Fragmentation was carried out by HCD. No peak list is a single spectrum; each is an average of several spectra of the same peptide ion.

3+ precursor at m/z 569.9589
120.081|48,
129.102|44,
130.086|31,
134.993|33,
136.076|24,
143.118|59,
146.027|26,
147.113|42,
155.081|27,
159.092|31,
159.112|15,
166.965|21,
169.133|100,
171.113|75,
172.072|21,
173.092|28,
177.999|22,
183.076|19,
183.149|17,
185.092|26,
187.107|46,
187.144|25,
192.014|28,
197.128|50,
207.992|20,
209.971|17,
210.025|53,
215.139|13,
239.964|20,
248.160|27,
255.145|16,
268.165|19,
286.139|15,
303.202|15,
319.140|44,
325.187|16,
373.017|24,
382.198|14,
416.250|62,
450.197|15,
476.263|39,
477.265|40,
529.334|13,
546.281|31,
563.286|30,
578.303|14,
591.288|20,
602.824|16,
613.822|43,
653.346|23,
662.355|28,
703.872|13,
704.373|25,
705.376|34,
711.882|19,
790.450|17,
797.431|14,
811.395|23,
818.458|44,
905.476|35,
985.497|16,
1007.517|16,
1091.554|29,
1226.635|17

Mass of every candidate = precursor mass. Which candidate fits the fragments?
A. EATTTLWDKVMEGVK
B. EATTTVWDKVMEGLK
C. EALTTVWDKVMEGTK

EATTTLWDKVMEGVK (A). Counting the matched b and y ions gives 11 for A, 5 for B and 2 for C.

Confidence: 0.99
Ions assigned: y1 (147.113) | y3 (303.202) | y5 (563.286) | y6 (662.355) | y7 (790.450) | y8 (905.476) | y9 (1091.554) | y9^2 (546.281) | y10^2 (602.824) | y11^2 (653.346) | y12^2 (703.872) | y1-H2O (129.102) | y1-NH3 (130.086) | b2-H2O (183.076) | a2 (173.092) | int EGV (286.139) | imm W (159.092)